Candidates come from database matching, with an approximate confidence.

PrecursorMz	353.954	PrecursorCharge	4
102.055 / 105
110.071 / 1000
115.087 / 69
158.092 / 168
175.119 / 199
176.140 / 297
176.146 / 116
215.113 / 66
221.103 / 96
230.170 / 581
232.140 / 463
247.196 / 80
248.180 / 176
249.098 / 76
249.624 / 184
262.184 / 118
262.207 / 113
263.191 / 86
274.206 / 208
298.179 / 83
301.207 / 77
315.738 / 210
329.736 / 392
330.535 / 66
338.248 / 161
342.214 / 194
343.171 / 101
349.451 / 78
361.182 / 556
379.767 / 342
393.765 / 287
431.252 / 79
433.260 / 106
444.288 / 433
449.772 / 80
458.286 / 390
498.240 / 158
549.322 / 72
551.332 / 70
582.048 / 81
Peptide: [TMT6plex]-AK[TMT6plex]QEHEGR - 99%
Mods: a TMT 6/10/11-plex tag on the N-terminus and a TMT 6/10/11-plex tag on K2; Formula: C54[13C]8H103N17[15N]2O18; Calculated mass: 1411.7938 Da; Residues whose order the peaks leave open: none
Assigned peaks:
| m/z | ion |
|---|---|
| 110.071 | H immonium |
| 230.170 | whole tag |
| 361.182 | y3+ |
| 232.140 | y2+ |
| 329.736 | b2++ |
| 458.286 | b4++ |
| 393.765 | b3++ |
| 175.119 | y1+ |
| 249.624 | y4++ |
| 158.092 | y1-NH3+ |
| 498.240 | y4+ |
| 102.055 | E immonium |
| 343.171 | y3-H2O+ |
| 449.772 | b4-NH3++ |
| 349.451 | p-H2O++++ |
| 301.207 | b1+ |
| 215.113 | y2-NH3+ |

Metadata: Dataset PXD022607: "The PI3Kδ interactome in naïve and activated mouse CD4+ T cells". Sample from Mus musculus. Sample conditions: material: CD4+ T cell blasts; extract: streptavidin affinity purification; mixed: p110δ-AviTag vs control pull-down, unstimulated vs TCR-stimulated. Protease used: trypsin. The instrument was Q Exactive Plus, and the fragmentation method was HCD.